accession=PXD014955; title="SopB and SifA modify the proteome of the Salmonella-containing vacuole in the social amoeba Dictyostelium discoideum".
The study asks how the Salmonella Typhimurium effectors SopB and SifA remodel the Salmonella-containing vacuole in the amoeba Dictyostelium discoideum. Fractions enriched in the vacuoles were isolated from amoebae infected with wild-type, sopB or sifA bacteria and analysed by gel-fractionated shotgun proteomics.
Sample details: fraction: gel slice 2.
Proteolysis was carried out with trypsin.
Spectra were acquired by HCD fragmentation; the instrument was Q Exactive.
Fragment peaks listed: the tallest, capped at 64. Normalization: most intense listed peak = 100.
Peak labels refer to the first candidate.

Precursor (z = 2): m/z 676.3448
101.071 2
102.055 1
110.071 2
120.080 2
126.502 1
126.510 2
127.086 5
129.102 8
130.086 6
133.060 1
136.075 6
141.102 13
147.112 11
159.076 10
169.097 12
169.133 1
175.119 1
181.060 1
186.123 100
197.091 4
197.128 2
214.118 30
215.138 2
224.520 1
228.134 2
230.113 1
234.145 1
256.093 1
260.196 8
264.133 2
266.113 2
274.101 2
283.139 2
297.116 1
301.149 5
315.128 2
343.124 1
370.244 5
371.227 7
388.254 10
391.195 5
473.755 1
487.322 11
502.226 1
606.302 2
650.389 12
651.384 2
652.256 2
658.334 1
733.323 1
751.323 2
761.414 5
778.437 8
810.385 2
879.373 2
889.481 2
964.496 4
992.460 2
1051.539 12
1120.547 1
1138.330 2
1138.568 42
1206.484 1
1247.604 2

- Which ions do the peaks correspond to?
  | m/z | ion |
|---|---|
| 147.112 | y1+ |
| 260.196 | y2+ |
| 388.254 | y3+ |
| 487.322 | y4+ |
| 650.389 | y5+ |
| 778.437 | y6+ |
| 964.496 | y7+ |
| 1051.539 | y8+ |
| 1138.568 | y9+ |
| 214.118 | b2+ |
| 301.149 | b3+ |
| 129.102 | y1-H2O+ |
| 130.086 | y1-NH3+ |
| 370.244 | y3-H2O+ |
| 371.227 | y3-NH3+ |
| 761.414 | y6-NH3+ |
| 473.755 | y7-H2O++ |
| 1120.547 | y9-H2O+ |
| 197.091 | b2-NH3+ |
| 283.139 | b3-H2O+ |
| 186.123 | a2+ |
| 228.134 | int(VQ) |
| 256.093 | int(SE(cam)-H2O) |
| 274.101 | int(SE(cam)) |
| 297.116 | int(E(cam)Q-H2O) |
| 315.128 | int(E(cam)Q) |
| 391.195 | int(QYV) |
| 101.071 | imm. Q |
| 136.075 | imm. Y |

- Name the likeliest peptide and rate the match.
  1) NVSSE(cam)QYVQIK: highly likely

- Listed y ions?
  y1, y2, y3, y4, y5, y6, y7, y8 and y9.

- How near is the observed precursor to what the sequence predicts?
  Taking 676.3462 as the calculated m/z, the error equals -2.1 ppm.

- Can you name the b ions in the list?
  b2 and b3.

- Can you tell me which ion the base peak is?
  The identity of the m/z 186.123 peak is a2+: the first 2 residues (NV), charge 1+, minus CO.